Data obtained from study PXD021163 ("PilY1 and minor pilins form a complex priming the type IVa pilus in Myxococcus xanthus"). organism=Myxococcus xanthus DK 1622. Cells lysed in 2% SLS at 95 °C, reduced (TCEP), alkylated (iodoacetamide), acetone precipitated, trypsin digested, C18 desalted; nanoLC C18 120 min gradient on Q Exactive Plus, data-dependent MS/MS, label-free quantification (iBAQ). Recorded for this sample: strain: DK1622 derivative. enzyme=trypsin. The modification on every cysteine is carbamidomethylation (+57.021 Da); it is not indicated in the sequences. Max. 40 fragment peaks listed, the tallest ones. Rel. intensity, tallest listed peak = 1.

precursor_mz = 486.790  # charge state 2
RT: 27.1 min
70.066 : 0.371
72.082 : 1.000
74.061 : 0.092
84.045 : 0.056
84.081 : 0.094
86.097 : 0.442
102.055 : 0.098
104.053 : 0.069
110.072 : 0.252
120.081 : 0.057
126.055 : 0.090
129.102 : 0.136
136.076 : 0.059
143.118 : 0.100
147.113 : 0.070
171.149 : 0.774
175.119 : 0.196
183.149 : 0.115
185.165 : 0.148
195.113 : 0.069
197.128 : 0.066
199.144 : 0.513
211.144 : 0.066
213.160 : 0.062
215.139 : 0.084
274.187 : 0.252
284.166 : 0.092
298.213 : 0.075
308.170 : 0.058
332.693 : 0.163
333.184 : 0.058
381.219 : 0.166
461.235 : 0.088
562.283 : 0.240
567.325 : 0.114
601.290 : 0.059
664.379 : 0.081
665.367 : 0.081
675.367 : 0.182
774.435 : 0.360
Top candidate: VVVLTGAGEK, 0.99
Modified residues: none | Formula: C43H77N11O14 | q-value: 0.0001 | Protein: Enoyl-CoA hydratase/isomerase family protein (MXAN_2712, Q1D8U4) | Position in protein: 51-60 | Organism: Myxococcus xanthus | Order not fixed by the main ion series: G6-E9
Peak assignments: {"y1": 147.113, "y5": 461.235, "y6": 562.283, "y7": 675.367, "y8": 774.435, "b2": 199.144, "b3": 298.213, "y1-H2O": 129.102, "a2": 171.149, "int. VL-CO": 185.165, "int. LT-H2O": 197.128, "int. VL": 213.160, "int. LT": 215.139, "imm. V": 72.082, "imm. T": 74.061, "imm. E-H2O": 84.045, "imm. K-NH3": 84.081, "imm. L/I": 86.097, "imm. E": 102.055}